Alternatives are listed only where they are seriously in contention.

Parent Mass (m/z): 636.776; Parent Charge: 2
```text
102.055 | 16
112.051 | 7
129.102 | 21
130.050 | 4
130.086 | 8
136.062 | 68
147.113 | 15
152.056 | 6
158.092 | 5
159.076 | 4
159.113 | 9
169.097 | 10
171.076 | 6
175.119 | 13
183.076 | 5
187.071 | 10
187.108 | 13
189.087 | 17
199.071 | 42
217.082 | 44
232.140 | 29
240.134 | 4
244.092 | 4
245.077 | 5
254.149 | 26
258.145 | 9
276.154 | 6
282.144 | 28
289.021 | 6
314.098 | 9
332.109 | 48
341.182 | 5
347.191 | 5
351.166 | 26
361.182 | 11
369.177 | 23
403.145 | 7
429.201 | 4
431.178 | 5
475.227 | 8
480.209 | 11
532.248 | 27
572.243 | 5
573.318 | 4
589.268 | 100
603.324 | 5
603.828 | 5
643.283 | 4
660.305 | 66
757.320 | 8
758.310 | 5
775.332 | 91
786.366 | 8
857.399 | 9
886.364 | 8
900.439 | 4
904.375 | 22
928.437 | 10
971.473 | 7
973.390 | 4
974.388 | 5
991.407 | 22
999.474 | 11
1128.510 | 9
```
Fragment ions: y1 (175.119), y2 (232.140), y3 (361.182), y4 (475.227), y5 (532.248), y6 (589.268), y7 (660.305), y8 (775.332), y9 (904.375), y10 (991.407), b2 (183.076), b3 (282.144), b4 (369.177), y1-17 (158.092), y6-17 (572.243), y7-17 (643.283), y8-18 (757.320), y8-17 (758.310), y9-18 (886.364), y10-18 (973.390), y10-17 (974.388), b4-18 (351.166), b5-18 (480.209), a3 (254.149), a4 (341.182), internal DA-28 (159.076), internal VS-28 (159.113), internal VS-18 (169.097), internal DA (187.071), internal VS (187.108), internal SE-28 (189.087), internal SE-18 (199.071), internal SE (217.082), internal AVS-18 (240.134), internal NE (244.092), internal ED (245.077), internal AVS (258.145), internal SED-18 (314.098), internal SED (332.109), internal SEDA (403.145), internal VSED (431.178), immonium E (102.055)
First choice: [Gln->pyro-Glu]-QAVSEDAGGNEGR [firm]
PTMs: cyclisation to pyroglutamate on the N-terminus; Calculated mass: 1271.5378 Da; Intensity explained: 78%; Cleavages seen: 11 of 12; From protein: Eukaryotic translation initiation factor 3 subunit B (EIF3B, P55884); Measured neutral mass: 1271.537 Da

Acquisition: This one is from Homo sapiens. Peptides were fragmented with HCD.